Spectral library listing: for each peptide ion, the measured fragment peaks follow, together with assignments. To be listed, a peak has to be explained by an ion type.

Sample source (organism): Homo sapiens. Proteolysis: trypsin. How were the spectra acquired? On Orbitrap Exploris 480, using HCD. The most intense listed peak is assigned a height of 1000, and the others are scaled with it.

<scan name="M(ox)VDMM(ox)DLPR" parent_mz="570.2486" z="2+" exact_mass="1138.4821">
<m_z>219.116 829.386 893.385 272.171 175.119 385.255 714.358 778.359 247.111 500.281 362.139 647.318 538.246 928.451</m_z>
<i>1000 761 510 473 346 316 222 194 194 181 171 156 105 87</i>
<annotation>"a2" "y7-CH4SO" "y7" "y2" "y1" "y3" "y6-CH4SO" "y6" "b2" "y4" "b3" "y5" "precursor-CH4SO 2+" "y8-CH4SO"</annotation>
</scan>
Chance of being right: 98%